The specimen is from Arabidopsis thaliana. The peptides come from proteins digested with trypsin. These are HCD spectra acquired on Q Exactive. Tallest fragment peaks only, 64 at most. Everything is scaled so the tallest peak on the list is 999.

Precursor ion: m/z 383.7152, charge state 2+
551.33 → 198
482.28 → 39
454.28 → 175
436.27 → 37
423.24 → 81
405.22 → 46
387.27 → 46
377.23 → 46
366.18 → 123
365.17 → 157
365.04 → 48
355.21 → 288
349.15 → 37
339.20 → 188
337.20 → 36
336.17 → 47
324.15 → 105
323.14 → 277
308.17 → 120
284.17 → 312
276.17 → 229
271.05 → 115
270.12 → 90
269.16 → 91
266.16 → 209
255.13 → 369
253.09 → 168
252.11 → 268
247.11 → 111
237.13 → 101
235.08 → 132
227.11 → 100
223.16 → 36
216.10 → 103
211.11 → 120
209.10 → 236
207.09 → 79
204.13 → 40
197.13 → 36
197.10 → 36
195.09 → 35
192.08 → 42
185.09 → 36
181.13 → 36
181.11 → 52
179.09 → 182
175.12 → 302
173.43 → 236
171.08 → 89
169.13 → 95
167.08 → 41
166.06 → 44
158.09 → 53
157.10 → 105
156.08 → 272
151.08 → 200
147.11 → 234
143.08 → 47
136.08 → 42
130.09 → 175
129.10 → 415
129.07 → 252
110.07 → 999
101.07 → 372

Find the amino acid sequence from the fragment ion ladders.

The precursor m/z of 383.7152 at charge 2+ translates to a neutral mass of 765.416 Da.

y series | from C-terminus | start H2O + H+ (19.018):
y1 147.11: +128.09 = K
y2 284.17: +137.06 = H
y3 355.21: +71.04 = A
y4 454.28: +99.07 = V
y5 551.33: +97.05 = P
Delta (MH+ - last y): 215.09 = tentatively N + T, or Q + S, order unknown

The b ladder begins at 1.007 (a proton) and is read from the N-terminus:
b(n) 129.07: +128.06 = tentatively Q, or A + G, order unknown
b(n) 216.10: +87.03 = S

Together the steps give <gap 128.06>SPVAHK, with each open stretch written as its mass.

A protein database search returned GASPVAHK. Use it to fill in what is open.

128.06 = GA (calculated 128.059)
The peptide's calculated mass is 765.413 Da.

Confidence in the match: 98%
Peaks accounted for: y1 (147.11); y2 (284.17); y3 (355.21); y4 (454.28); y5 (551.33); y5++ (276.17); b2 (129.07); b3 (216.10); y1-H2O (129.10); y1-NH3 (130.09); y2-H2O (266.16); y3-H2O (337.20); y4-H2O (436.27); a2 (101.07); internal VAH (308.17); internal PVAH (405.22); immonium H (110.07)